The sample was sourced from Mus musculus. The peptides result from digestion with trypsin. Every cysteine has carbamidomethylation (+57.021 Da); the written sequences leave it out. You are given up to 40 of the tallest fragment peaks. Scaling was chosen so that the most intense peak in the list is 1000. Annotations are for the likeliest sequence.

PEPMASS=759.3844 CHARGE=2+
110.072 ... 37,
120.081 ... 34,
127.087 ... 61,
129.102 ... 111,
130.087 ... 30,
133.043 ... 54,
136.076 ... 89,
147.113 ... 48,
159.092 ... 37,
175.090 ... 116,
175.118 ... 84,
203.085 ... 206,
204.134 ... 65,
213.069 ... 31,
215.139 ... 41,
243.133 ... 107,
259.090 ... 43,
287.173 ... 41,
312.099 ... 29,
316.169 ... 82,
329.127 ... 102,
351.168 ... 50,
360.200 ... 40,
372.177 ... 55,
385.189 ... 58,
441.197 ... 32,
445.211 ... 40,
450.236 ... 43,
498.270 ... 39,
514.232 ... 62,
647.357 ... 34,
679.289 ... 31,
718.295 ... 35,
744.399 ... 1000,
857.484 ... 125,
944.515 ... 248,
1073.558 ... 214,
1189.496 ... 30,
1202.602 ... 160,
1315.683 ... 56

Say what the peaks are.
175.12: y1
360.20: y3
744.40: y7
857.48: y8
944.52: y9
1073.56: y10
1202.60: y11
1315.68: y12
203.09: b2
316.17: b3
445.21: b4
175.09: a2
215.14: int LE-CO
243.13: int LE
259.09: int EE
372.18: int LEE

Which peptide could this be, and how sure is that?
* AMLEESLPSSLGQR | very strong

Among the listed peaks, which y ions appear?
y1, y3, y7, y8, y9, y10, y11 and y12.

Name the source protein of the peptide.
Meprin A subunit alpha (Mep1a, P28825), residues 634 to 647.

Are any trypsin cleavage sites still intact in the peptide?
There are none.